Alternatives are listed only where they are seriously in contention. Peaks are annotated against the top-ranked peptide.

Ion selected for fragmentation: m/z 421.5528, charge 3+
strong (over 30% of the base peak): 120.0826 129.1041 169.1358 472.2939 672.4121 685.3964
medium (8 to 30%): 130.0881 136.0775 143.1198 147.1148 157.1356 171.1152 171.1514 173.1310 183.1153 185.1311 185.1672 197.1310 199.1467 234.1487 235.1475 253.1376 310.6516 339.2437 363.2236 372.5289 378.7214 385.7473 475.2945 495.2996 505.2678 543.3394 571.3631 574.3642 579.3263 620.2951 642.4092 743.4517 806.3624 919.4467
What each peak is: 120.0826 Imm-F, 129.1041 y1-H2O, 130.0881 y1-NH3, 147.1148 y1, 253.1376 y4^2+, 310.6516 y5^2+, 372.5289 y10^3+, 505.2678 y4, 620.2951 y5, 806.3624 y7, 919.4467 y8
What it could be:
1) FPVIADN[Deamidated]DKDK | confident, 99%
PTMs: deamidation on N7
Mass error: +13.9 ppm
Intensity explained: 33%
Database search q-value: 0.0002
Measured neutral mass: 1261.637 Da
Order taken from the database: P2-V3, A5-D6, D8-D10

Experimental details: Sample conditions: material: bacterial cells; medium: meat simulation medium; time: exponential growth phase. The protein sample was treated with trypsin for digestion. Measured on Q Exactive HF-X (HCD).